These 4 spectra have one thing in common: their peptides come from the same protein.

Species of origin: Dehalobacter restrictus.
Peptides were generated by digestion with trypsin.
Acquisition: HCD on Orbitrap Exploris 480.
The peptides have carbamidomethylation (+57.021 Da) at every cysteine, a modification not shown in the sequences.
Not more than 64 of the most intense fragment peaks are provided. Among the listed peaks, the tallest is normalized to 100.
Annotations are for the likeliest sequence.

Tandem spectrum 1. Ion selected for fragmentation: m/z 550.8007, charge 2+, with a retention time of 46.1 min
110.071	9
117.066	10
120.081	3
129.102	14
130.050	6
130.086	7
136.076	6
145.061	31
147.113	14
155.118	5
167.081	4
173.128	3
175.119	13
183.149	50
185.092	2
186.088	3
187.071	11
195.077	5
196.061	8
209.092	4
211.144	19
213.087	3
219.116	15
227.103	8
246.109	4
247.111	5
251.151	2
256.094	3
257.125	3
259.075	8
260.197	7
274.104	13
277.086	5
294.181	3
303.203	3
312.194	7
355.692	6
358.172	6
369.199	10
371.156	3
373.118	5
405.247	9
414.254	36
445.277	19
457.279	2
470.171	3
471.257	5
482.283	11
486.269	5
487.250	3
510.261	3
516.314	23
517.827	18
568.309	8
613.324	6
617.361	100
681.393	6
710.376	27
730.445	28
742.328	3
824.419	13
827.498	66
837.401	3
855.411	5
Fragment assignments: y1 +K 147.113, y2 +L 260.197, y4 +GQ 445.277, y5 +A 516.314, y6 +T 617.361, y7 +I 730.445, y8 +P 827.498, y8^2+ 414.254, b2 +SG 145.061, b3 +E 274.104, b4 +P 371.156, y1-H2O 129.102, y1-NH3 130.086, y8-H2O^2+ 405.247, b3-H2O 256.094, a2 117.066, a3 246.109, internal-PI-CO 183.149, internal-GQ 186.088, internal-GE 187.071, internal-EP-H2O 209.092, internal-PI 211.144, internal-EP 227.103, internal-AGQ 257.125, internal-PIT-H2O 294.181, internal-PIT 312.194, internal-TAGQ 358.172, internal-PITAGQ 568.309
Candidate peptides:
- SGEPITAGQLK (confidence 99%)

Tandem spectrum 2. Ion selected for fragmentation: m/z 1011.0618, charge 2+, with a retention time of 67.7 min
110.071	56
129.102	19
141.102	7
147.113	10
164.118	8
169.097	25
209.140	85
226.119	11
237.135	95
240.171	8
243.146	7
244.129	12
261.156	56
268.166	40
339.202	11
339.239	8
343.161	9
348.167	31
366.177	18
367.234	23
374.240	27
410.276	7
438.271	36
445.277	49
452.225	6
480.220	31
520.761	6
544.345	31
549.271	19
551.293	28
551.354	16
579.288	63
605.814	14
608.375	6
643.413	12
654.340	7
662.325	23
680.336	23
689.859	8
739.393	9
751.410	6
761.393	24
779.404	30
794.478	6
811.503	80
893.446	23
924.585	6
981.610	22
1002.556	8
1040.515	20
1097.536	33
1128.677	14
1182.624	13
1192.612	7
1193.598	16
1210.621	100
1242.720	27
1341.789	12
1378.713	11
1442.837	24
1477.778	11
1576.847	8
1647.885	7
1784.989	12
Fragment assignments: y1 +K 147.113, y2 +N 261.156, y3 +I 374.240, y4 +A 445.277, y5 +V 544.345, y6 +V 643.413, y8 +PA 811.503, y9 +L 924.585, y10 +G 981.610, y11 +F 1128.677, y12 +N 1242.720, y13 +V 1341.789, y14 +T 1442.837, y17 +ENV 1784.989, b2 +HV 237.135, b3 +E 366.177, b4 +N 480.220, b5 +V 579.288, b6 +T 680.336, b7 +V 779.404, b8 +N 893.446, b9 +F 1040.515, b9^2+ 520.761, b10 +G 1097.536, b10^2+ 549.271, b11 +L 1210.621, b11^2+ 605.814, b12^2+ +P 654.340, b13 +A 1378.713, b13^2+ 689.859, b14 +V 1477.778, b14^2+ 739.393, b15 +V 1576.847, b16 +A 1647.885, y1-H2O 129.102, y2-H2O 243.146, y2-NH3 244.129, y8-NH3 794.478, b3-H2O 348.167, b6-H2O 662.325, b7-H2O 761.393, b11-H2O 1192.612, b11-NH3 1193.598, a2 209.140, a4 452.225, a5 551.293, a7 751.410, a11 1182.624, precursor-NH3^2+ 1002.556, internal-PA-CO 141.102, internal-PA 169.097, internal-GLP 268.166, internal-GLPA 339.202, internal-VEN 343.161, internal-PAVV 367.234, internal-PAVVA 438.271, internal-PAVVAI 551.354, immonium H 110.071
Candidate peptides:
- HVENVTVNFGLPAVVAINK (confidence 99%)

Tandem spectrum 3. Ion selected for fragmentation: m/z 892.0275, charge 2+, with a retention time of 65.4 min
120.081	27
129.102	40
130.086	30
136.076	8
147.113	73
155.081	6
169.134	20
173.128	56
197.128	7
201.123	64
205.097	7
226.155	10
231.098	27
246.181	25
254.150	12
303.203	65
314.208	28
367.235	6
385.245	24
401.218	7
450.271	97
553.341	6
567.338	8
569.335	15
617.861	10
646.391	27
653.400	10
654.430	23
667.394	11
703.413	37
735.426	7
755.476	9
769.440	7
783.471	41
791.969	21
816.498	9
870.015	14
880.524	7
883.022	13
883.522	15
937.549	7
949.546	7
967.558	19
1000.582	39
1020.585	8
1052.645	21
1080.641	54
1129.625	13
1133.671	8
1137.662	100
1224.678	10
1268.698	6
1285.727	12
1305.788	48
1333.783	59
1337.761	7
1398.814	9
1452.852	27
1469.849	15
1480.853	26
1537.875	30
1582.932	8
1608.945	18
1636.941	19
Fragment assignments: y1 +K 147.113, y2 +V 246.181, y3 +G 303.203, y4 +F 450.271, y6 +PV 646.391, y7 +G 703.413, y8 +L 816.498, y10 +PS 1000.582, y11 +E 1129.625, y12 +R 1285.727, y13 +L 1398.814, y14 +A 1469.849, y14^2+ 735.426, y15 +I 1582.932, y15^2+ 791.969, b2 +TV 201.123, b3 +I 314.208, b4 +A 385.245, b6 +LR 654.430, b7 +E 783.471, b8 +P 880.524, b9 +S 967.558, b10 +L 1080.641, b11 +G 1137.662, b11^2+ 569.335, b12^2+ +P 617.861, b13 +V 1333.783, b13^2+ 667.394, b14 +F 1480.853, b15 +G 1537.875, b15^2+ 769.440, b16 +V 1636.941, y1-H2O 129.102, y1-NH3 130.086, y12-NH3 1268.698, b4-H2O 367.235, b9-H2O 949.546, a2 173.128, a7 755.476, a10 1052.645, a13 1305.788, a14 1452.852, a16 1608.945, precursor-H2O^2+ 883.022, precursor-NH3^2+ 883.522, internal-GP 155.081, internal-PV-CO 169.134, internal-PV 197.128, internal-FG 205.097, internal-GPV 254.150, internal-GPVF 401.218, immonium F 120.081
Candidate peptides:
- TVIALREPSLGPVFGVK (confidence 99%)

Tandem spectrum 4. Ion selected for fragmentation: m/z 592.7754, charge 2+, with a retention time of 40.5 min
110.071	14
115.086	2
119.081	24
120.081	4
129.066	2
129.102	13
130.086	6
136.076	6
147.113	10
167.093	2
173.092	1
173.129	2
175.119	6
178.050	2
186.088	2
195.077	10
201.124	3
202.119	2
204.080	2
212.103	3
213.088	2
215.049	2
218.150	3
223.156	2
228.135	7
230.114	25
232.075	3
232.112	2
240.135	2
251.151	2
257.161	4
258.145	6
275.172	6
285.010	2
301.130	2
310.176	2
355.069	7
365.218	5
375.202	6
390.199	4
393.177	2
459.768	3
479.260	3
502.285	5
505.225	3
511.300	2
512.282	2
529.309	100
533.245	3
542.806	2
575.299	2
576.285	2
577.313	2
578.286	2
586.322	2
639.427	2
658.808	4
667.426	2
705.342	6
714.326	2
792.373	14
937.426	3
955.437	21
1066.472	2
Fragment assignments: y1 +K 147.113, y2 +Q 275.172, y3 +D 390.199, y4 +D 505.225, y6 +LS 705.342, y7 +S 792.373, y8 +Y 955.437, b2 +TQ 230.114, b3 +Y 393.177, y1-H2O 129.102, y1-NH3 130.086, y2-H2O 257.161, y2-NH3 258.145, y8-H2O 937.426, y9-NH3 1066.472, y9-H2O^2+ 533.245, b2-H2O 212.103, b2-NH3 213.088, a2 202.119, immonium Y 136.076
Candidate peptides:
- TQYSLSDDQK (confidence 99%)

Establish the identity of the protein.
Formate--tetrahydrofolate ligase (fhs, A0A857DEV4).

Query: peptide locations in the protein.
TVIALREPSLGPVFGVK (91-107), SGEPITAGQLK (231-241), HVENVTVNFGLPAVVAINK (365-383), TQYSLSDDQK (491-500).

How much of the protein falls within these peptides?
The peptides cover 57 of the 558 residues, i.e. 10%.